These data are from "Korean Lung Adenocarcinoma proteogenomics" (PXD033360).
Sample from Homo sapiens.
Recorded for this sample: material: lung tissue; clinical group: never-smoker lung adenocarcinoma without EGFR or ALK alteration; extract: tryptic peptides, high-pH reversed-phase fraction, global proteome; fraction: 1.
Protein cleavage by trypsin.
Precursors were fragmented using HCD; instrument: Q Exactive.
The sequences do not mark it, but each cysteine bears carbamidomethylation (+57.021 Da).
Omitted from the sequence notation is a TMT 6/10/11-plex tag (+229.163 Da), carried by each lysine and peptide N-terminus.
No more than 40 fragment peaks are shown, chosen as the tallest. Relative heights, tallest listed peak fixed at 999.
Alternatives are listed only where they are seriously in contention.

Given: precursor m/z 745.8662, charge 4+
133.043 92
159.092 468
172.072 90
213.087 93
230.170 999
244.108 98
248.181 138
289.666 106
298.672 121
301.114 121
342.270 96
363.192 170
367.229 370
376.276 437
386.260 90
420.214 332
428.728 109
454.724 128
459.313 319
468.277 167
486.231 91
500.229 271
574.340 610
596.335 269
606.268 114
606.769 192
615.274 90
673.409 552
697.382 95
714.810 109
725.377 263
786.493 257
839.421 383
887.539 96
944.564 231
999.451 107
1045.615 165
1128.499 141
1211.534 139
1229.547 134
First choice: HTQENCETWGVNGETGTLVDM[Oxidation]K (0.75) / HTQENCETW[Oxidation]GVNGETGTLVDMK (0.05)
Too few site-determining ions to place the modification firmly.
Protein match: T-complex protein 1 subunit gamma (CCT3, P49368)
Residues: 470-491
Taxon: Homo sapiens
Measured neutral mass: 2979.436 Da
Identified fragments (top candidate): Imm-C(cam) = 133.043 | Imm-W = 159.092 | internal NG = 172.072 | tag ion = 230.170 | internal WG = 244.108 | b3-H2O++ = 289.666 | b3++ = 298.672 | internal NGE = 301.114 | b4++ = 363.192 | b1+ = 367.229 | y1+ = 376.276 | b5++ = 420.214 | y2-CH4SO+ = 459.313 | b2+ = 468.277 | b6++ = 500.229 | y3-CH4SO+ = 574.340 | b3+ = 596.335 | b8-H2O++ = 606.268 | b8++ = 615.274 | y4-CH4SO+ = 673.409 | a4+ = 697.382 | b4+ = 725.377 | y5-CH4SO+ = 786.493 | b5+ = 839.421 | y6-CH4SO+ = 887.539 | y7-CH4SO+ = 944.564 | b6+ = 999.451 | y8-CH4SO+ = 1045.615 | b7+ = 1128.499 | b8-H2O+ = 1211.534 | b8+ = 1229.547